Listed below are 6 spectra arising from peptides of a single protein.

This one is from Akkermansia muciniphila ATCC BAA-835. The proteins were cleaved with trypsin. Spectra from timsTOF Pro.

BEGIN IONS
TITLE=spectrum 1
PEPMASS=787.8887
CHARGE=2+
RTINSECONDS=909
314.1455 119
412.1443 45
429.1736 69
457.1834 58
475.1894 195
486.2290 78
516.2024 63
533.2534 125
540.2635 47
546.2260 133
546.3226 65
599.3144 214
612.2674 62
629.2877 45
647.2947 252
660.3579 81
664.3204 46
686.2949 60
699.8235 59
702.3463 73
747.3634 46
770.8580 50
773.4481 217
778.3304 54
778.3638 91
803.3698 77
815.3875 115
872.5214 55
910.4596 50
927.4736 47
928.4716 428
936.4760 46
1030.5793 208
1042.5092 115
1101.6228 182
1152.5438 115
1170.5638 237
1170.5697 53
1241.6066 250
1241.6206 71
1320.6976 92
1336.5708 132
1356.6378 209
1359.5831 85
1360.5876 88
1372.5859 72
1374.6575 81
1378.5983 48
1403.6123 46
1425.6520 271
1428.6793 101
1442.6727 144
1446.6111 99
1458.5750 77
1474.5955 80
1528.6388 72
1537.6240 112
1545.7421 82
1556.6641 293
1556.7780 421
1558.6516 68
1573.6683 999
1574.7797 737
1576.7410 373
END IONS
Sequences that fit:
1) RAEEIDTINQADSL | 0.99
Fragment annotation: {"y5": 533.2534, "y6 +N": 647.2947, "b4": 486.2290, "b5 +I": 599.3144, "b7 +DT": 815.3875, "b8 +I": 928.4716, "b9 +N": 1042.5092, "b10 +Q": 1170.5697, "b11 +A": 1241.6066, "b12 +D": 1356.6378, "y6-H2O": 629.2877, "b8-H2O": 910.4596, "b13-H2O": 1425.6520, "internal NQA": 314.1455, "internal NQAD": 429.1736}

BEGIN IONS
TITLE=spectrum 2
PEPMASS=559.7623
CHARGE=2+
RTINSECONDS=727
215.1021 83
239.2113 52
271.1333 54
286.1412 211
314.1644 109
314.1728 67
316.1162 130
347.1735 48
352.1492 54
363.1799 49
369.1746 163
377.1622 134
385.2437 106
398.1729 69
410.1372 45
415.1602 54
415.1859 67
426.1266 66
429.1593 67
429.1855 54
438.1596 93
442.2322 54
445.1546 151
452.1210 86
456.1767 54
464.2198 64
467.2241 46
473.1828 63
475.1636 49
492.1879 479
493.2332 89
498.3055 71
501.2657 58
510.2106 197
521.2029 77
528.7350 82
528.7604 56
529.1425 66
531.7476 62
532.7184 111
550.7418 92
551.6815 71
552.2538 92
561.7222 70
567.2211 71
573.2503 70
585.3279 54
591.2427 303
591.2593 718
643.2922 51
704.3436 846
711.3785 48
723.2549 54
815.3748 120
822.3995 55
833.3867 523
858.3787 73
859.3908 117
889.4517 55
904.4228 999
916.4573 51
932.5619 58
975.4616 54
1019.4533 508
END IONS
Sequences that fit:
1) VDAEIVDDDK | 0.99
Fragment annotation: {"y3 +DDK": 377.1622, "y4 +D": 492.1879, "y5 +V": 591.2593, "y6 +I": 704.3436, "y7 +E": 833.3867, "y8 +A": 904.4228, "y9 +D": 1019.4533, "b2 +VD": 215.1021, "b3 +A": 286.1412, "b4 +E": 415.1859, "y4-NH3": 475.1636, "y5-H2O": 573.2503, "y7-H2O": 815.3748, "internal AEI": 314.1728, "internal VDDD": 445.1546}

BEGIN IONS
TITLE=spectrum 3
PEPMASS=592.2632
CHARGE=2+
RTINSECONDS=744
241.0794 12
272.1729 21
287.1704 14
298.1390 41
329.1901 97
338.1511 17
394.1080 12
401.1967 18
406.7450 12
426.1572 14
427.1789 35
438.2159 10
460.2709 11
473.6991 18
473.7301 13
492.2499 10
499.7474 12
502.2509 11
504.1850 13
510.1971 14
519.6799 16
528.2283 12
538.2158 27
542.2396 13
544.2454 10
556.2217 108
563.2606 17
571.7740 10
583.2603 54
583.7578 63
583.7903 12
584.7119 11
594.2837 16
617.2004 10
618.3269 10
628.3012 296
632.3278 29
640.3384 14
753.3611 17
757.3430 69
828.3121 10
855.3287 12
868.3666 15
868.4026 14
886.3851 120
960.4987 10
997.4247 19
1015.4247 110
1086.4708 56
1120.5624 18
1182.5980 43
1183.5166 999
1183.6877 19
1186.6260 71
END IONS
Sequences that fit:
1) PAEEEPSDGPR | 0.99
Fragment annotation: {"y2 +PR": 272.1729, "y3 +G": 329.1901, "y6 +PSD": 628.3012, "y7 +E": 757.3430, "y8 +E": 886.3851, "y9 +E": 1015.4247, "y10 +A": 1086.4708, "b3 +PAE": 298.1390, "b4 +E": 427.1789, "b5 +E": 556.2217, "b8 +PSD": 855.3287, "y8-H2O": 868.3666, "y9-H2O": 997.4247, "b5-H2O": 538.2158, "a5": 528.2283, "prec-H2O²⁺": 583.2603, "prec": 1183.5166, "prec-H2O²⁺+i": 583.7578}

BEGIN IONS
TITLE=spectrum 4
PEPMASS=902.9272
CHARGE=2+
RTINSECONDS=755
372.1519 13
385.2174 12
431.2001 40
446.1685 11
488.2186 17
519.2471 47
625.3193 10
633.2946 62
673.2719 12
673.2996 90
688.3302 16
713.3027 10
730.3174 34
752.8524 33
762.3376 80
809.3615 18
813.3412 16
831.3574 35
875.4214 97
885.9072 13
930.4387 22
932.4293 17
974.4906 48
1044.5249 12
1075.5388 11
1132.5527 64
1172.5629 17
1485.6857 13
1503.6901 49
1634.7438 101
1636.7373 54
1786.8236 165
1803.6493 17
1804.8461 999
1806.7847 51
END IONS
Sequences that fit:
1) AVMEGGQGTVLENSEGAR | 0.99
Fragment annotation: {"y5": 519.2471, "y6 +N": 633.2946, "y7 +E": 762.3376, "y8 +L": 875.4214, "y9 +V": 974.4906, "y10 +T": 1075.5388, "y11 +G": 1132.5527, "y15": 1503.6901, "y16 +M": 1634.7438, "b4": 431.2001, "b5 +G": 488.2186, "b7 +GQ": 673.2996, "b8 +G": 730.3174, "b9 +T": 831.3574, "b10 +V": 930.4387, "b12 +LE": 1172.5629, "y15-H2O": 1485.6857, "y16-NH3²⁺": 809.3615, "b8-NH3": 713.3027, "prec": 1804.8461, "internal EGGQ": 372.1519}

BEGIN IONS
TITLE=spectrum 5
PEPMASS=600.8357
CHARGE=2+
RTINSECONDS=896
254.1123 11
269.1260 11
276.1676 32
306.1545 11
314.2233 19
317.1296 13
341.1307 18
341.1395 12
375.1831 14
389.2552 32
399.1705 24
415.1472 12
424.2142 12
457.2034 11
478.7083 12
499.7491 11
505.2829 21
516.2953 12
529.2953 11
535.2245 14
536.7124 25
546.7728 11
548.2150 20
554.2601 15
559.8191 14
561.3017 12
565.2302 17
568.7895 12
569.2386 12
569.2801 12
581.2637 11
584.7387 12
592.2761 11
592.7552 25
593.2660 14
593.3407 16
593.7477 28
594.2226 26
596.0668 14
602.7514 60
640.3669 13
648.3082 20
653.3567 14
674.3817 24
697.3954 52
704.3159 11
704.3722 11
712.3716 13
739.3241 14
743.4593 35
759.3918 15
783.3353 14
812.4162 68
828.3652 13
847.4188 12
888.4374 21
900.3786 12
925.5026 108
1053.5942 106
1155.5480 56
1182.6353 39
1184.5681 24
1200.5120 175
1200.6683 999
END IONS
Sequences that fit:
1) FKLDGISPAPR | 0.99
Fragment annotation: {"y6": 640.3669, "y7 +G": 697.3954, "y8 +D": 812.4162, "y9 +L": 925.5026, "y10 +K": 1053.5942, "b2 +FK": 276.1676, "b3 +L": 389.2552, "b5 +DG": 561.3017, "b6 +I": 674.3817, "prec": 1200.6683}

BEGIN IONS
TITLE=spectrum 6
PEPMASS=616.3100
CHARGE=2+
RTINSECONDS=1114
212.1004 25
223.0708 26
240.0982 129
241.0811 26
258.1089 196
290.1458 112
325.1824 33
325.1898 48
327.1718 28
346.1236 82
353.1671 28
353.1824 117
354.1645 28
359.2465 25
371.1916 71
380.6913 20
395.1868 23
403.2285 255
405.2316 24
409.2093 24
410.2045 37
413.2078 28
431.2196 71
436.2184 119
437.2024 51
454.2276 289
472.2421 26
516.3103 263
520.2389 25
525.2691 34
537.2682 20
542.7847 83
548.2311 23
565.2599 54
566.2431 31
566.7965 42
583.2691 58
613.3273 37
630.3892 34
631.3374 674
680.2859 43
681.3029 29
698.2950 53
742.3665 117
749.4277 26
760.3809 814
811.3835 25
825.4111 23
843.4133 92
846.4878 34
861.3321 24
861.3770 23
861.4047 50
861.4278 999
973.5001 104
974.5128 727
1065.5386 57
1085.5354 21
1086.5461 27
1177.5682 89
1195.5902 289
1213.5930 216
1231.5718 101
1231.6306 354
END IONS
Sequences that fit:
1) EQLTEDLLDR | 0.99
Fragment annotation: {"y2 +DR": 290.1458, "y3 +L": 403.2285, "y4 +L": 516.3103, "y5 +D": 631.3374, "y6 +E": 760.3809, "y6²⁺": 380.6913, "y7 +T": 861.4278, "y7²⁺": 431.2196, "y8 +L": 974.5128, "b2 +EQ": 258.1089, "b3 +L": 371.1916, "b4 +T": 472.2421, "y5-H2O": 613.3273, "y6-H2O": 742.3665, "y7-H2O": 843.4133, "y9-NH3": 1085.5354, "y9-H2O²⁺": 542.7847, "b2-H2O": 240.0982, "b2-NH3": 241.0811, "b3-H2O": 353.1824, "b3-NH3": 354.1645, "b4-H2O": 454.2276, "b5-H2O": 583.2691, "b6-H2O": 698.2950, "b7-H2O": 811.3835, "internal TED": 346.1236, "y9-NH3+i": 1086.5461}

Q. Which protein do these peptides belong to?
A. Chaperone protein DnaK (dnaK, B2UKV6).

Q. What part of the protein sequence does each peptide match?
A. AVMEGGQGTVLENSEGAR (17-34), EQLTEDLLDR (303-312), FKLDGISPAPR (454-464), RAEEIDTINQADSL (526-539), PAEEEPSDGPR (616-626), VDAEIVDDDK (633-642).

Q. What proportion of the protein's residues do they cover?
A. 74/642 residues (12%).